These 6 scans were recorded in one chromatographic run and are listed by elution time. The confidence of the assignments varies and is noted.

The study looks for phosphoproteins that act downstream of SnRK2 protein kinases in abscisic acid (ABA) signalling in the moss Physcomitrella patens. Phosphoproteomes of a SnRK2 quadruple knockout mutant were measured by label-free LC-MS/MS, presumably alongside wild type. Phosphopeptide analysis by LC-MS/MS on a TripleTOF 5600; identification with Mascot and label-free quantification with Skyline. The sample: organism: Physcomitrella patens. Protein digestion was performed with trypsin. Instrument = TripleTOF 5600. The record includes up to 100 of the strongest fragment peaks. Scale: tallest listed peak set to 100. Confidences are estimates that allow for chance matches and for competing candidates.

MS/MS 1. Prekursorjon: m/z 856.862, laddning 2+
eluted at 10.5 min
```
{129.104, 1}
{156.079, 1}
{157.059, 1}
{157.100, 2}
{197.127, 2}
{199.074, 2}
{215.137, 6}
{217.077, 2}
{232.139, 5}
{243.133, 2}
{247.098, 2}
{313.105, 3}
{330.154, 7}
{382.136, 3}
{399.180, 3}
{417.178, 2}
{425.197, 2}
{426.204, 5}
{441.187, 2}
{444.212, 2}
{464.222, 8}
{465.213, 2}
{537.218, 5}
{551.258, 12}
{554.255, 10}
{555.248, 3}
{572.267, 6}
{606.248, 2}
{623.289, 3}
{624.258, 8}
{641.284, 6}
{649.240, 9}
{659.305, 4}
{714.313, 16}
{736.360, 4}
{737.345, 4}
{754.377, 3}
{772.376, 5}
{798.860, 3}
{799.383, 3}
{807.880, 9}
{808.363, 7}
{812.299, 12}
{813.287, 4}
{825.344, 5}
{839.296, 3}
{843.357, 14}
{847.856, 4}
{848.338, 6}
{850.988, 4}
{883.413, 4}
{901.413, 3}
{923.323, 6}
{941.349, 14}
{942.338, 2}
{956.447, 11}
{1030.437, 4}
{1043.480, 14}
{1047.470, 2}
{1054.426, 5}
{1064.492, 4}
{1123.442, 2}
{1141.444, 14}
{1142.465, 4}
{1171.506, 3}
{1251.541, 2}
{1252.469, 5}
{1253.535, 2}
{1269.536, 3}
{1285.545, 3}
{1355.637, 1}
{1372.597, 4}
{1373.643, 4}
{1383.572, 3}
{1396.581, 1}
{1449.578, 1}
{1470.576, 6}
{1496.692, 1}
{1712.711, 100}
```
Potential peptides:
- ELSNQSIEYSYS[Phospho]GR	0.90
- ELSNQSIEYS[Phospho]YSGR	0.10
Positional isomers that this scan does not fully resolve.
Matched intensity: 74% | Residues whose order the peaks leave open: E1-L2, S10-S12, G13-R14
Labelled peaks for the first candidate:
| m/z | ion |
|---|---|
| 232.14 | y2 |
| 649.24 | y5 |
| 812.30 | y6 |
| 941.35 | y7 |
| 1054.43 | y8 |
| 1141.44 | y9 |
| 1269.54 | y10 |
| 1383.57 | y11 |
| 1470.58 | y12 |
| 243.13 | b2 |
| 444.21 | b4 |
| 572.27 | b5 |
| 659.31 | b6 |
| 772.38 | b7 |
| 901.41 | b8 |
| 1064.49 | b9 |
| 464.22 | y4-H3PO4 |
| 551.26 | y5-H3PO4 |
| 714.31 | y6-H3PO4 |
| 843.36 | y7-H3PO4 |
| 923.32 | y7-H2O |
| 956.45 | y8-H3PO4 |
| 1043.48 | y9-H3PO4 |
| 1123.44 | y9-H2O |
| 1252.47 | y10-NH3 |
| 1372.60 | y12-H3PO4 |
| 426.20 | b4-H2O |
| 554.26 | b5-H2O |
| 555.25 | b5-NH3 |
| 641.28 | b6-H2O |
| 754.38 | b7-H2O |
| 883.41 | b8-H2O |
| 1047.47 | b9-NH3 |
| 215.14 | a2 |
| 807.88 | p-H3PO4²⁺ |
| 847.86 | p-H2O²⁺ |
| 848.34 | p-NH3²⁺ |
| 1712.71 | p |

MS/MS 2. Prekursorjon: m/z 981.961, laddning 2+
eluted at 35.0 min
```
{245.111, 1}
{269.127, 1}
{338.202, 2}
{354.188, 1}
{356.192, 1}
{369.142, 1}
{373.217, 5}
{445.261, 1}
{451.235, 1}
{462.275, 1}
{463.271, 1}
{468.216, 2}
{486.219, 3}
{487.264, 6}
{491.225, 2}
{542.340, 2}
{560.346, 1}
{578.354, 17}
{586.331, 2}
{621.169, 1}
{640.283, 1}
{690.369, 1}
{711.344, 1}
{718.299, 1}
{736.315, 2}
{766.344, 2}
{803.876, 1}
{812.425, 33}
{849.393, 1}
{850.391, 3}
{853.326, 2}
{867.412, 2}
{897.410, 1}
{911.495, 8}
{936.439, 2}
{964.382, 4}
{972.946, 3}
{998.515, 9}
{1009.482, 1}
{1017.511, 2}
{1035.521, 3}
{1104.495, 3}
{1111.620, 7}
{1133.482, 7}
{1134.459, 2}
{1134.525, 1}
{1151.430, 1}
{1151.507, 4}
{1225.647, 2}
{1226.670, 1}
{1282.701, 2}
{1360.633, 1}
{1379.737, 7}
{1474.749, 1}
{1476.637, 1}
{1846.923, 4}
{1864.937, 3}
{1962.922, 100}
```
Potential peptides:
- VSETS[Phospho]PGNLSVPEVNPTR	0.70
- VSET[Phospho]SPGNLSVPEVNPTR	0.20
- VS[Phospho]ETSPGNLSVPEVNPTR	0.10
Positional isomers that this scan does not fully resolve.
Labelled peaks for the first candidate:
| m/z | ion |
|---|---|
| 373.22 | y3 |
| 487.26 | y4 |
| 586.33 | y5 |
| 812.43 | y7 |
| 911.50 | y8 |
| 998.52 | y9 |
| 1111.62 | y10 |
| 1225.65 | y11 |
| 1379.74 | y13 |
| 690.37 | y13²⁺ |
| 1151.51 | b11 |
| 1476.64 | b14 |
| 356.19 | y3-NH3 |
| 486.22 | b5-H3PO4 |
| 640.28 | b7-H3PO4 |
| 867.41 | b9-H3PO4 |
| 1133.48 | b11-H2O |
| 1134.46 | b11-NH3 |
| 972.95 | p-H2O²⁺ |
| 1962.92 | p |
| 269.13 | internal PGN |

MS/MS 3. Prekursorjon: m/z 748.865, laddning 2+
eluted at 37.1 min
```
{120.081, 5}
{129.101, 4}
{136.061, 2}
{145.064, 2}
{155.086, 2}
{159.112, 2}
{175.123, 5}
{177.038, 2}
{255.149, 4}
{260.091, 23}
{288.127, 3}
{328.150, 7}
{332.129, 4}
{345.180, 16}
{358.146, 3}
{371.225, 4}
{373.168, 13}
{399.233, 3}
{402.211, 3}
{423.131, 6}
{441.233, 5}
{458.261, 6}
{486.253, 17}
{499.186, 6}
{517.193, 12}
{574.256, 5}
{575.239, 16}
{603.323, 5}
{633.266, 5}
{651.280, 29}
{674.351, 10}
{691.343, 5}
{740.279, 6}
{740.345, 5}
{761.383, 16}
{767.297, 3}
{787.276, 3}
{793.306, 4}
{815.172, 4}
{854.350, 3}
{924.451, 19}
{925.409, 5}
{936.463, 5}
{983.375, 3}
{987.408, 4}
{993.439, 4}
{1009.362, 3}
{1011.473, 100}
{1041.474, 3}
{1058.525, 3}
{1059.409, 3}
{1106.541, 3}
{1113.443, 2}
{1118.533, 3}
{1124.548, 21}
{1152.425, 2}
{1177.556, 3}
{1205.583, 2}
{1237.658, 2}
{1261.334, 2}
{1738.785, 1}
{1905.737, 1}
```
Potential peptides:
- SGDLISYSAEEGIR	0.90
Matched intensity: 55% | Residues whose order the peaks leave open: S1-G2, E10-I13
Labelled peaks:
| m/z | ion |
|---|---|
| 175.12 | y1 |
| 603.32 | y5 |
| 674.35 | y6 |
| 761.38 | y7 |
| 924.45 | y8 |
| 1011.47 | y9 |
| 1124.55 | y10 |
| 1237.66 | y11 |
| 145.06 | b2 |
| 260.09 | b3 |
| 373.17 | b4 |
| 486.25 | b5 |
| 1106.54 | y10-H2O |
| 345.18 | a4 |
| 458.26 | a5 |
| 740.35 | p-NH3²⁺ |

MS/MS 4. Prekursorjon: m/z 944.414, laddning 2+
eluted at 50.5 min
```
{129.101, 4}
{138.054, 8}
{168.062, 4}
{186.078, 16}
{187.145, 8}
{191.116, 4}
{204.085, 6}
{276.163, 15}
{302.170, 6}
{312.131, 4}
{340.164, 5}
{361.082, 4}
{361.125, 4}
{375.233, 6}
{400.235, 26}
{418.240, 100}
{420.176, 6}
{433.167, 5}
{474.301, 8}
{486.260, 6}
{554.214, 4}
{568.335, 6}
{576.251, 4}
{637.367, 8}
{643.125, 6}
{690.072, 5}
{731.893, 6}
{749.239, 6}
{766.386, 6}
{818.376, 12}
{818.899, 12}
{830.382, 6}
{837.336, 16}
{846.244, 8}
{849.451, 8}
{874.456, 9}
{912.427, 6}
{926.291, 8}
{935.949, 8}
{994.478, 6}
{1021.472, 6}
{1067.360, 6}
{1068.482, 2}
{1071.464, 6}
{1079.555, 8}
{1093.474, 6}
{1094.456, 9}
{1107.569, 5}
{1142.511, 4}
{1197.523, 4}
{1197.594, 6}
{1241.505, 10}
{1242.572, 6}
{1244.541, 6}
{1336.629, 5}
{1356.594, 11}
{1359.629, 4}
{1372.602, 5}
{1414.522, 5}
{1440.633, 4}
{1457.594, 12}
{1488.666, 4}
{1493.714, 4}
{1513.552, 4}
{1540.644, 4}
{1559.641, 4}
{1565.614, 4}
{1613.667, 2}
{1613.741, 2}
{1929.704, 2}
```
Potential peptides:
- TLSETDFM[Oxidation]T[Phospho]EYVVTR	0.90
Matched intensity: 22% | Residues whose order the peaks leave open: T1-L2, T5-D6, M8-E10, T14-R15
Labelled peaks:
| m/z | ion |
|---|---|
| 276.16 | y2 |
| 375.23 | y3 |
| 474.30 | y4 |
| 637.37 | y5 |
| 1094.46 | y8 |
| 1241.51 | y9 |
| 1457.59 | y11 |
| 837.34 | y13²⁺ |
| 302.17 | b3 |
| 1414.52 | b11 |
| 1513.55 | b12 |
| 849.45 | y7-H3PO4 |
| 1359.63 | y11-H3PO4 |
| 1488.67 | y12-H3PO4 |
| 187.15 | a2 |

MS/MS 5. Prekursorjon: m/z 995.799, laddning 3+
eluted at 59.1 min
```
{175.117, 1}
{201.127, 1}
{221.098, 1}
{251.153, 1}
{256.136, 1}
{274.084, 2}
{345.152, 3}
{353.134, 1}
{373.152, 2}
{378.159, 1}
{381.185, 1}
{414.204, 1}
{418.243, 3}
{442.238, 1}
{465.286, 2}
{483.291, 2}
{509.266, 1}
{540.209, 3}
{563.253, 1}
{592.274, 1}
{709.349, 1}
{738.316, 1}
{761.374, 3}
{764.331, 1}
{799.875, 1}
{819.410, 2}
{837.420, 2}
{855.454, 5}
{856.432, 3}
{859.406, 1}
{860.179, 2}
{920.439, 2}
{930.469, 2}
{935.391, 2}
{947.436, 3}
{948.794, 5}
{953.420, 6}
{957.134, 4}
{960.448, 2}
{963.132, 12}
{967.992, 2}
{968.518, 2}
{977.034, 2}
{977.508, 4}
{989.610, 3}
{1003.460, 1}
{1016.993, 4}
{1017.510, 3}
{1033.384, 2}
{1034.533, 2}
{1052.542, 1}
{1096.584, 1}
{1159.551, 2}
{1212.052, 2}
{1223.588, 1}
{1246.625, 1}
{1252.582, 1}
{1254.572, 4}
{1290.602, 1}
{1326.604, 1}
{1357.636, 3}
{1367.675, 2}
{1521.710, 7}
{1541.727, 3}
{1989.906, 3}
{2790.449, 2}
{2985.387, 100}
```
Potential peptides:
- KGS[Phospho]PLPSSYTLDSQHIQIPTSQPTS[Phospho]R	0.40
- KGS[Phospho]PLPSSYTLDSQHIQIPTSQPT[Phospho]SR	0.15
- KGSPLPSSYTLDS[Phospho]QHIQIPTSQPTS[Phospho]R	0.10
- KGSPLPSSY[Phospho]TLDSQHIQIPTSQPTS[Phospho]R	0.05
- another sequence or form	0.30
Positional isomers that this scan does not fully resolve.
Labelled peaks for the first candidate:
| m/z | ion |
|---|---|
| 175.12 | y1 |
| 540.21 | y4 |
| 378.16 | y6²⁺ |
| 953.42 | y8 |
| 1212.05 | y21²⁺ |
| 563.25 | b5 |
| 1326.60 | b12 |
| 960.45 | b17²⁺ |
| 1016.99 | b18²⁺ |
| 1159.55 | b21²⁺ |
| 1223.59 | b22²⁺ |
| 442.24 | y4-H3PO4 |
| 935.39 | y8-H2O |
| 968.52 | y9-H3PO4 |
| 1096.58 | y10-H3PO4 |
| 1290.60 | y11-NH3 |
| 465.29 | b5-H3PO4 |
| 967.99 | b18-H3PO4²⁺ |
| 963.13 | p-H3PO4³⁺ |
| 2985.39 | p |

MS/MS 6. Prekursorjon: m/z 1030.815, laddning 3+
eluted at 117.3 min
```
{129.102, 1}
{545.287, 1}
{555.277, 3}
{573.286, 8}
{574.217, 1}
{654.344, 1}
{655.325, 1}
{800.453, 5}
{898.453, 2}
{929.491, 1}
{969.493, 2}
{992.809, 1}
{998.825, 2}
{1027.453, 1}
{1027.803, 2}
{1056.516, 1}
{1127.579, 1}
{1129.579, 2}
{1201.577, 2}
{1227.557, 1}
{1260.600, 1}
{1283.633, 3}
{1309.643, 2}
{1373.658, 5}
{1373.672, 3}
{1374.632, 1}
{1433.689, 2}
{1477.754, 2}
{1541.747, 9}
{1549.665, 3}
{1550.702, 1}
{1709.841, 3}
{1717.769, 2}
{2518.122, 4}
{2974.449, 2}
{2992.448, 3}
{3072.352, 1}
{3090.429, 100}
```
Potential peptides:
- KEESVPEVASASS[Phospho]PAPAPM[Oxidation]AEEPKAEEVK	0.70
- KEESVPEVASAS[Phospho]SPAPAPM[Oxidation]AEEPKAEEVK	0.20
Positional isomers that this scan does not fully resolve.
Labelled peaks for the first candidate:
| m/z | ion |
|---|---|
| 800.45 | y7 |
| 929.49 | y8 |
| 1129.58 | y10 |
| 1373.66 | y12 |
| 1541.75 | y14 |
| 1709.84 | y16 |
| 2518.12 | y24 |
| 573.29 | b5 |
| 898.45 | b8 |
| 969.49 | b9 |
| 1056.52 | b10 |
| 1549.67 | b15 |
| 1717.77 | b17 |
| 129.10 | y1-H2O |
| 1477.75 | y14-CH4SO |
| 555.28 | b5-H2O |
| 1283.63 | b13-H3PO4 |
| 3090.43 | p |
| 574.22 | internal PM[Oxidation]AEE |
| 654.34 | internal PKAEEV |